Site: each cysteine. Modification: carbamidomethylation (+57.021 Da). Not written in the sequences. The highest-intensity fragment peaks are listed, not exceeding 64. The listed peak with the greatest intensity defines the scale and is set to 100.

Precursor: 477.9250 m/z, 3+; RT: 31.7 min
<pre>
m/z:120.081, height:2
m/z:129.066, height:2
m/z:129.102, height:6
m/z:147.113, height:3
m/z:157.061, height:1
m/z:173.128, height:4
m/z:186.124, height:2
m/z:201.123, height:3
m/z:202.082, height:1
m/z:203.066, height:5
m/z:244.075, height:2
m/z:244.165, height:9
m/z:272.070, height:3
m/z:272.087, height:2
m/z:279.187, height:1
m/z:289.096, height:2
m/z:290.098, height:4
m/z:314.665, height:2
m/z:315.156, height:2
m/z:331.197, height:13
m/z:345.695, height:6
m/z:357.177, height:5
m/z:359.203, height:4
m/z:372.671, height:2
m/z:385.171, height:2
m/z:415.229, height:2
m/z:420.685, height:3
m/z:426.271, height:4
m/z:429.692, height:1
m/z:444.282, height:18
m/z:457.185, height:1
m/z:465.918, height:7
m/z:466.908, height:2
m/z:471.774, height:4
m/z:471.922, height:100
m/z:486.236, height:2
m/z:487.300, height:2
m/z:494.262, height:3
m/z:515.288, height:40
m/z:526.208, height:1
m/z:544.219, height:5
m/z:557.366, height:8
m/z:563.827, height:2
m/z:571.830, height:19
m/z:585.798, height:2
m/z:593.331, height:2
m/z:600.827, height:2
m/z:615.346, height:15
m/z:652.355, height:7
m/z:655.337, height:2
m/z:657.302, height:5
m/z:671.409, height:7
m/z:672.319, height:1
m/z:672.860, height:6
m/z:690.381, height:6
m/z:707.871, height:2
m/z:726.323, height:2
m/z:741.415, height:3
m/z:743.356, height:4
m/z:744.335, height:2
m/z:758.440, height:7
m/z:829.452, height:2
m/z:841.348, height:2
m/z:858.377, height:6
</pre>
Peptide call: QCGKSLSNLLSPK - 0.99
Modified residues: only the fixed ones
Theoretical neutral mass: 1430.7551 Da
Matched intensity: 58%
Bonds covered: 9 of 12
Residues whose order the peaks leave open: G3-L6
Fragment ions: 129.102 -> y1-H2O, 147.113 -> y1, 173.128 -> SL-CO internal, 186.124 -> GK internal, 201.123 -> SL internal, 202.082 -> SN internal, 244.165 -> y2, 272.070 -> b2-NH3, 279.187 -> y5^2+, 289.096 -> b2, 331.197 -> y3, 372.671 -> b7-NH3^2+, 426.271 -> y4-H2O, 429.692 -> b8-NH3^2+, 444.282 -> y4, 457.185 -> b4-NH3, 471.922 -> parent-H2O^3+, 486.236 -> b9-NH3^2+, 544.219 -> b5-NH3, 557.366 -> y5, 563.827 -> y11-NH3^2+, 585.798 -> b11-H2O^2+, 652.355 -> y12^2+, 657.302 -> b6-NH3, 671.409 -> y6, 741.415 -> y7-NH3, 743.356 -> b7-H2O, 744.335 -> b7-NH3, 758.440 -> y7, 858.377 -> b8-NH3

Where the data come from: Conditions of this sample: run type: standard. Fragmentation used: HCD. Origin: chemical peptide synthesis.